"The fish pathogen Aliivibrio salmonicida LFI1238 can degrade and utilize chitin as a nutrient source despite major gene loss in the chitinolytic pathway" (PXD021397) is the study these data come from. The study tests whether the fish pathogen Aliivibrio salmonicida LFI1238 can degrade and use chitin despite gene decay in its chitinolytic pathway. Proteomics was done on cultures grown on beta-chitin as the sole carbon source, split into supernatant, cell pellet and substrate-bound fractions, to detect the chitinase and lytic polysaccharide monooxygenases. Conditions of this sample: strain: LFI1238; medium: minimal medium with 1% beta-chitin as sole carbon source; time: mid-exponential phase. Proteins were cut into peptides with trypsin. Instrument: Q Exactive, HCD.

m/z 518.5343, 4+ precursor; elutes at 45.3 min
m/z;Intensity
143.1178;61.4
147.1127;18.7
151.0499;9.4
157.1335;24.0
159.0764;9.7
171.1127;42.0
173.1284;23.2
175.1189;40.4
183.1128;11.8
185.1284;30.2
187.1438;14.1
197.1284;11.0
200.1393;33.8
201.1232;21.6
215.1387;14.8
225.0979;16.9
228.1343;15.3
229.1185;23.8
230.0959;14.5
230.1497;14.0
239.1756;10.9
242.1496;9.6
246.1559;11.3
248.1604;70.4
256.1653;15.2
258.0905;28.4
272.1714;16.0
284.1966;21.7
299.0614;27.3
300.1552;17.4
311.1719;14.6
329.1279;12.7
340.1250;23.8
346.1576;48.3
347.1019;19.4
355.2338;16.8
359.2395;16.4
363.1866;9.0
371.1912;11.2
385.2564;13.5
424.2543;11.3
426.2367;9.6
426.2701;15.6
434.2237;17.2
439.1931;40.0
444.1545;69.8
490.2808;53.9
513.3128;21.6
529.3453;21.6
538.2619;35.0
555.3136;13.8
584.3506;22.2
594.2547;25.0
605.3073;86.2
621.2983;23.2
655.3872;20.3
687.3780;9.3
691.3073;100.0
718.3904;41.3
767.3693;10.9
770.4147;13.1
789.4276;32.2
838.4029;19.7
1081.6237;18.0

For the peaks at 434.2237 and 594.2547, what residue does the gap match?
Observed 160.0310, residue mass 160.0306, matched to cysteine (C) with carbamidomethylation.

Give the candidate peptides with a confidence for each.
AVIAAVEALKDLSVPC[Carbamidomethyl]ADTK
How sure: 99%
Not ruled out: none

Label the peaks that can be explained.
mz,ion
147.1127,y1
248.1604,y2
363.1866,y3
434.2237,y4
594.2547,y5
691.3073,y6
346.1576,y6^2
171.1127,b2
284.1966,b3
355.2338,b4
426.2701,b5
1081.6237,b11
230.1497,y2-18
143.1178,a2
242.1496,int(AAV)
256.1653,int(IAA)
300.1552,int(AVE)
329.1279,int(PC[Carbamidomethyl]A)
347.1019,int(C[Carbamidomethyl]AD)
371.1912,int(AAVE)
444.1545,int(PC[Carbamidomethyl]AD)
Likely also present: SHDVVTQALDMLAR (3+), giving y1 175.1189, b2 225.0979, y2 246.1559, b3 340.1250, y3 359.2395, b4 439.1931, y4 490.2808, b5 538.2619, y5 605.3073, y6 718.3904, b7 767.3693, y7 789.4276, b8 838.4029